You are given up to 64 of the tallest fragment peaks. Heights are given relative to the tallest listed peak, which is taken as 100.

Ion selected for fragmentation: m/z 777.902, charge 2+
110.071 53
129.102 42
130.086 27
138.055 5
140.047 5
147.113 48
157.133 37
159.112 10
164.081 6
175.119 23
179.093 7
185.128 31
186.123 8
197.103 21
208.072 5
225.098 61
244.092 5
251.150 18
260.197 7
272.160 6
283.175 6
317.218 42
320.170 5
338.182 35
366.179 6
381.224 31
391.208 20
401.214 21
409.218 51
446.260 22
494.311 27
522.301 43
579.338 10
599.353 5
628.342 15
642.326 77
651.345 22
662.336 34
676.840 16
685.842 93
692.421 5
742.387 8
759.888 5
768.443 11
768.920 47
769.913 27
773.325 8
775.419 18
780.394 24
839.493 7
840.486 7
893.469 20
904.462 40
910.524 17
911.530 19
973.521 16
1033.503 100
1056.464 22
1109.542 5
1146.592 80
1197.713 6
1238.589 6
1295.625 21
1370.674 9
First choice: AISHLEEISEEGIK
Assignment confidence: 99%
Close rivals: none found
Formula: C67H111N17O25
Explained intensity: 77%
Bonds covered: 12 of 13
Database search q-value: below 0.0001
Source protein: Probable imidazolonepropionase (amdhd1, A7RX26)
Precursor neutral mass: 1553.789 Da
Interpreted peaks: 147.113 = y1 +K, 260.197 = y2 +I, 317.218 = y3 +G, 446.260 = y4 +E, 662.336 = y6 +SE, 775.419 = y7 +I, 904.462 = y8 +E, 1033.503 = y9 +E, 1146.592 = y10 +L, 642.326 = y11++ +H, 1370.674 = y12 +S, 685.842 = y12++, 742.387 = y13++ +I, 185.128 = b2 +AI, 272.160 = b3 +S, 409.218 = b4 +H, 522.301 = b5 +L, 651.345 = b6 +E, 780.394 = b7 +E, 893.469 = b8 +I, 1109.542 = b10 +SE, 1238.589 = b11 +E, 129.102 = y1-H2O, 130.086 = y1-NH3, 676.840 = y12-H2O++, 391.208 = b4-H2O, 157.133 = a2, 381.224 = a4, 494.311 = a5, 197.103 = internal-SH-CO, 225.098 = internal-SH, 251.150 = internal-HL, 320.170 = internal-ISH-H2O, 338.182 = internal-ISH, 110.071 = immonium H

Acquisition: The sample comes from Nematostella vectensis. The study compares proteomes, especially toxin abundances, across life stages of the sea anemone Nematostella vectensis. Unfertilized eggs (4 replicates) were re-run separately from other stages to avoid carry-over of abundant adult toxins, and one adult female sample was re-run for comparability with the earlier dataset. The sample was digested using trypsin. The mass spectrometer used was Q Exactive, with HCD as the fragmentation method.